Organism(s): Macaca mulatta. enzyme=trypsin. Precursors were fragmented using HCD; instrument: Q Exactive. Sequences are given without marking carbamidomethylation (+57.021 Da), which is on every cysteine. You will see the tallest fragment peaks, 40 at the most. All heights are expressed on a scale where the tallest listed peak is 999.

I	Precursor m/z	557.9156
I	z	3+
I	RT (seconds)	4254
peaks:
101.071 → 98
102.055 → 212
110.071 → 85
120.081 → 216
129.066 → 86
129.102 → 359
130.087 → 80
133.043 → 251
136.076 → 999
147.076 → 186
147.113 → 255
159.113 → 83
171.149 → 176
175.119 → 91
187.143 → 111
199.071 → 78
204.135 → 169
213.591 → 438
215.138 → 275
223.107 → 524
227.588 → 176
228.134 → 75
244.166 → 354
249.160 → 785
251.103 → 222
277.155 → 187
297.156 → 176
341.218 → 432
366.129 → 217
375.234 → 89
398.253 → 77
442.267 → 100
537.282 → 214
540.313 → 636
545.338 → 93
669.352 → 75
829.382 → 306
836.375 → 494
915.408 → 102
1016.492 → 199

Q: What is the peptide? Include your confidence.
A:
1. SYDYQSVCEPGAAPK - confident

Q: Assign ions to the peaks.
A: 136.076 [Imm-Y], 540.313 [y6+], 223.107 [a2+], 836.375 [p++], 129.102 [y1-H2O+], 244.166 [y2+], 829.382 [y8+], 147.113 [y1+], 133.043 [Imm-C(cam)], 251.103 [b2+], 366.129 [b3+], 102.055 [Imm-E], 297.156 [int. PGAA], 101.071 [Imm-Q], 130.087 [y1-NH3+], 669.352 [y7+]

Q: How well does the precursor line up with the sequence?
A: A theoretical m/z of 557.9155 puts the error at +0.2 ppm.

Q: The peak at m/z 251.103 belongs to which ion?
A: It is b2+ at m/z 251.103: the first 2 residues (SY), charge 1+.